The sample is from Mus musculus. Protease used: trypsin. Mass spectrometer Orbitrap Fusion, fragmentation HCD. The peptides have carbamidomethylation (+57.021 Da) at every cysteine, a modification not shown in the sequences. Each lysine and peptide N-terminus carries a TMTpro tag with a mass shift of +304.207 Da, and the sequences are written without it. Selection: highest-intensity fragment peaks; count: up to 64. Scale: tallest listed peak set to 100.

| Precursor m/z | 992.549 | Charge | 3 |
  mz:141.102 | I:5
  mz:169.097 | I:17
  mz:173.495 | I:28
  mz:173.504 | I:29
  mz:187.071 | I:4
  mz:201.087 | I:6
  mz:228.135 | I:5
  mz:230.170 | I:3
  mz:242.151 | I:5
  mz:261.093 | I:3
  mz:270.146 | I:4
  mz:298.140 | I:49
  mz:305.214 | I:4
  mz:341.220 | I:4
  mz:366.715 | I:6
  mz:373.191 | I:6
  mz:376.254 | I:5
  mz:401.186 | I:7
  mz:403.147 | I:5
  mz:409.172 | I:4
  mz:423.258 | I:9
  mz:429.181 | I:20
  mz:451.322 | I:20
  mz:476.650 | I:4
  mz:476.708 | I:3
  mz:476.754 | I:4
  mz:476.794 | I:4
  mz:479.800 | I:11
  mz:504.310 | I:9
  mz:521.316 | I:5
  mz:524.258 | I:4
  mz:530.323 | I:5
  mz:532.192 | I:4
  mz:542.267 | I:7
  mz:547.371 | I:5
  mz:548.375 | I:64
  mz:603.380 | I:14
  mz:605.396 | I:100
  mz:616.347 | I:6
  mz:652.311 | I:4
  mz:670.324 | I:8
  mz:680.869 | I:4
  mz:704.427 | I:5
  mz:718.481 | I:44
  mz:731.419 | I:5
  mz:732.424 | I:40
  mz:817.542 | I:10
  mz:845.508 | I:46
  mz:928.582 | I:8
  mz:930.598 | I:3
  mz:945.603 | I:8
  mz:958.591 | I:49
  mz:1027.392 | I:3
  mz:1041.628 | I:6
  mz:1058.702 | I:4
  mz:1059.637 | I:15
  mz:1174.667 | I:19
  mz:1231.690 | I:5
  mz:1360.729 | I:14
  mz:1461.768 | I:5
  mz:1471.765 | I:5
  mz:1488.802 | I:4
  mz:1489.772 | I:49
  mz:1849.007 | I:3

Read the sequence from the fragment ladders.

Charge 3+ and m/z 992.549 put the neutral mass of the precursor at 2974.625 Da.

y series from the C-terminal end, starting value H2O + H+ (19.018):
y1 451.322: +432.304 = K(+304.21)
y2 548.375: +97.053 = P
y3 605.396: +57.021 = G
y4 718.481: +113.085 = L/I
y5 817.542: +99.061 = V
y6 945.603: +128.061 = Q
y7 1058.702: +113.099 = L/I
Difference between MH+ and the last y ion: 1916.93 = an open gap

b ions read from the N-terminal end; the starting point is a proton (1.007):
b1 376.254: +375.247 = A with the terminal +304.21
b2 504.310: +128.056 = Q
b3 603.380: +99.070 = V
b4 732.424: +129.044 = E
b5 845.508: +113.084 = L/I
b6 958.591: +113.083 = L/I
b7 1059.637: +101.046 = T
b8 1174.667: +115.030 = D
b9 1231.690: +57.023 = G
b10 1360.729: +129.039 = E
b11 1489.772: +129.043 = E

Given the precursor mass, the b ion at 1489.772 and the y ion at 1058.702 break bonds that are 428.17 apart: an open gap

Combined: AQVELLTDGEE[428.17 Da]LQVLGPK. These steps give only the mass of each gap. L is written for L/I.

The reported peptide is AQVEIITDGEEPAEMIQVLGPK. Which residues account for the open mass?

428.17 = PAEM (calculated 428.173)
The whole peptide comes to 2974.618 Da, against 2974.625 measured.

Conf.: confident
Explained peaks: 141.10 [internal PA-CO]; 169.10 [internal PA]; 187.07 [internal GE]; 201.09 [internal AE]; 228.14 [internal QV]; 242.15 [internal IQ]; 261.09 [internal EM]; 298.14 [internal EPA]; 305.21 [cleaved tag]; 341.22 [internal IQV]; 373.19 [internal MIQ]; 376.25 [b1]; 403.15 [internal TDGE]; 429.18 [internal PAEM]; 451.32 [y1]; 504.31 [b2]; 542.27 [internal PAEMI]; 548.38 [y2]; 603.38 [b3]; 605.40 [y3]; 670.32 [internal PAEMIQ]; 704.43 [a4]; 718.48 [y4]; 732.42 [b4]; 817.54 [y5]; 845.51 [b5]; 928.58 [y6-NH3]; 930.60 [a6]; 945.60 [y6]; 958.59 [b6]; 1041.63 [b7-H2O]; 1058.70 [y7]; 1059.64 [b7]; 1174.67 [b8]; 1231.69 [b9]; 1360.73 [b10]; 1471.77 [b11-H2O]; 1489.77 [b11]